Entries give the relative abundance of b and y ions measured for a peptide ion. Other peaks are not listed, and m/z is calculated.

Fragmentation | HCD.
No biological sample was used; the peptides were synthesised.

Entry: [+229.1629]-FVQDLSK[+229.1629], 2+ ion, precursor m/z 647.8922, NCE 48
376.276 29 y1+
377.239 100 b1+
463.308 27 y2+
476.307 27 b2+
576.392 24 y3+
604.366 10 b3+
691.419 8 y4+
719.393 37 b4+
819.477 4 y5+
832.477 3 b5+
918.546 3 y6+

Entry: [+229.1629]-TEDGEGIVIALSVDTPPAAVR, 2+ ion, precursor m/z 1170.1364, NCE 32
175.119 17 y1+
274.187 2 y2+
331.218 10 b1+
345.224 3 y3+
460.260 11 b2+
513.314 4 y5+
575.287 57 b3+
610.367 33 y6+
632.309 7 b4+
711.415 100 y7+
761.352 19 b5+
818.373 26 b6+
826.442 7 y8+
925.510 5 y9+
931.457 38 b7+
1012.542 18 y10+
1030.525 39 b8+
1125.626 14 y11+
1143.609 26 b9+
1196.663 25 y12+
1214.647 20 b10+
1309.747 19 y13+
1327.731 12 b11+
1408.816 19 y14+
1414.763 5 b12+
1521.900 3 y15+
1578.921 11 y16+
1628.858 17 b14+
1707.964 2 y17+
1729.906 4 b15+
1764.985 18 y18+
1880.012 3 y19+

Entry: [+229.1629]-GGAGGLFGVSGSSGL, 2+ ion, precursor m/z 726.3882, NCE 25
132.102 9 y1+
189.123 9 y2+
276.155 26 y3+
363.187 11 y4+
415.250 5 b3+
420.209 13 y5+
507.241 54 y6+
529.293 7 b5+
606.309 5 y7+
642.377 43 b6+
663.331 9 y8+
789.446 53 b7+
810.399 6 y9+
846.467 71 b8+
945.536 100 b9+
1032.568 31 b10+
1089.589 19 b11+
1176.621 18 b12+

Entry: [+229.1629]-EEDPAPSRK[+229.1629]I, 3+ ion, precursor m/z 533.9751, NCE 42
359.213 8 b1+
415.276 9 y5++
450.795 3 y6++
488.255 12 b2+
489.360 6 y2+
499.321 100 y7++
603.282 77 b3+
700.335 1 b4+
771.372 3 b5+
829.546 3 y5+

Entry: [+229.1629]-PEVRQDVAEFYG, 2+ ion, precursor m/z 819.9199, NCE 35
239.103 31 y2+
386.171 3 y3+
456.266 24 b2+
477.764 83 b6++
527.298 14 b7++
555.334 12 b3+
562.817 21 b8++
627.338 100 b9++
700.872 37 b10++
711.435 4 b4+
782.404 13 b11++
954.521 8 b6+
1053.589 3 b7+
1084.506 2 y9+
1124.626 5 b8+
1183.574 6 y10+
1253.669 14 b9+
1312.617 1 y11+
1400.737 3 b10+

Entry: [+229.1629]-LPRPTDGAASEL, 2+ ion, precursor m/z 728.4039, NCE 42
132.102 23 y1+
261.145 3 y2+
343.254 95 b1+
348.177 3 y3+
419.214 2 y4+
440.307 3 b2+
455.271 100 b6++
483.782 19 b7++
519.301 33 b8++
554.819 23 b9++
596.408 11 b3+
598.335 14 b10++
662.857 9 b11++
860.400 5 y9+
909.536 23 b6+
966.557 5 b7+
1037.594 8 b8+
1108.631 5 b9+
1113.553 22 y11+
1195.663 2 b10+

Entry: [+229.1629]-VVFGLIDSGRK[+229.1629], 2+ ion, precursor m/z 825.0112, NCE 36
329.239 86 b1+
376.276 59 y1+
428.307 55 b2+
575.375 22 b3+
589.398 7 y3+
611.361 3 y9++
632.397 21 b4+
637.377 9 b10++
660.896 6 y10++
676.430 100 y4+
745.481 19 b5+
791.457 11 y5+
858.565 10 b6+
904.541 9 y6+
973.592 38 b7+
1017.625 6 y7+
1074.647 24 y8+
1221.715 25 y9+
1320.784 26 y10+

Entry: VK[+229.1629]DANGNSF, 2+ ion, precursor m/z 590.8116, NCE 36
166.086 36 y1+
253.118 36 y2+
457.334 32 b2+
572.361 100 b3+
643.398 47 b4+
757.441 54 b5+
814.462 35 b6+
928.505 27 b7+

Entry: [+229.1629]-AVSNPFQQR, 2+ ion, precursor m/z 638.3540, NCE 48
175.119 47 y1+
301.207 63 b1+
303.178 9 y2+
400.276 37 b2+
431.236 6 y3+
487.308 35 b3+
601.351 100 b4+
675.357 21 y5+
698.403 5 b5+
789.400 4 y6+
876.432 6 y7+
975.501 4 y8+

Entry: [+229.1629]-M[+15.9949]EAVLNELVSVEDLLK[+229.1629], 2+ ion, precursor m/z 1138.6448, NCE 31
376.276 87 y1+
377.206 14 b1+
489.360 45 y2+
506.248 17 b2+
577.285 17 b3+
602.444 100 y3+
676.354 54 b4+
717.471 33 y4+
789.438 44 b5+
846.513 33 y5+
903.481 15 b6+
945.582 18 y6+
1032.614 95 y7+
1131.682 62 y8+
1145.607 33 b8+
1373.809 14 y10+
1487.852 52 y11+
1600.936 62 y12+
1674.846 35 b13+
1700.004 13 y13+
1771.041 11 y14+
1787.930 13 b14+

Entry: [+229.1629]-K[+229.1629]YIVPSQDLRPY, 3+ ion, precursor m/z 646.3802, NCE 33
182.081 1 y1+
279.134 18 y2+
294.218 9 b1++
375.749 27 b2++
432.291 97 b3++
435.235 3 y3+
481.826 100 b4++
488.248 13 y8++
530.352 2 b5++
537.783 1 y9++
548.319 87 y4+
573.868 5 b6++
587.428 3 b1+
637.897 4 b7++
663.346 3 y5+
695.411 74 b8++
750.491 3 b2+
751.953 4 b9++
791.405 3 y6+
863.576 8 b3+
878.437 5 y7+
962.644 12 b4+
975.489 41 y8+
1074.558 9 y9+
1187.642 2 y10+
1350.705 2 y11+